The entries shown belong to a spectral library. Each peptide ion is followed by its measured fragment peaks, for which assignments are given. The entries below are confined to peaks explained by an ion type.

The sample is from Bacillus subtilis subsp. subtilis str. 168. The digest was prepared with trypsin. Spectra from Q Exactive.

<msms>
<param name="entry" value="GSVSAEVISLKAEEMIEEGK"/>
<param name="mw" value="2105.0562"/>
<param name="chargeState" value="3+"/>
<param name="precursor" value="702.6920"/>
<peaks>
<Peak Mz="102.055" i="126" assignment="imm. E"/>
<Peak Mz="104.053" i="54" assignment="imm. M"/>
<Peak Mz="117.066" i="59" assignment="a2"/>
<Peak Mz="129.103" i="687" assignment="y1-18"/>
<Peak Mz="130.087" i="124" assignment="y1-17"/>
<Peak Mz="145.061" i="247" assignment="b2"/>
<Peak Mz="147.113" i="298" assignment="y1"/>
<Peak Mz="186.124" i="67" assignment="y2-18"/>
<Peak Mz="187.108" i="238" assignment="y2-17"/>
<Peak Mz="204.135" i="378" assignment="y2"/>
<Peak Mz="226.119" i="417" assignment="b3-18"/>
<Peak Mz="244.130" i="58" assignment="b3"/>
<Peak Mz="288.120" i="237" assignment="internal-SAE"/>
<Peak Mz="300.157" i="137" assignment="internal-AEV"/>
<Peak Mz="313.151" i="108" assignment="b4-18"/>
<Peak Mz="315.167" i="248" assignment="y3-18"/>
<Peak Mz="333.177" i="242" assignment="y3"/>
<Peak Mz="387.188" i="279" assignment="internal-VSAE"/>
<Peak Mz="444.211" i="58" assignment="y4-18"/>
<Peak Mz="462.221" i="140" assignment="y4"/>
<Peak Mz="582.286" i="122" assignment="y10^2"/>
<Peak Mz="682.353" i="155" assignment="y12^2"/>
<Peak Mz="788.417" i="122" assignment="y14^2"/>
<Peak Mz="888.457" i="171" assignment="y16^2"/>
<Peak Mz="923.475" i="172" assignment="y17-17^2"/>
<Peak Mz="964.426" i="55" assignment="y8"/>
<Peak Mz="1035.473" i="269" assignment="y9"/>
<Peak Mz="1163.557" i="187" assignment="y10"/>
<Peak Mz="1363.669" i="191" assignment="y12"/>
<Peak Mz="1476.766" i="60" assignment="y13"/>
<Peak Mz="1704.861" i="273" assignment="y15"/>
<Peak Mz="1862.948" i="999" assignment="y17"/>
</peaks>
</msms>
Confidence in the match: firm, 99%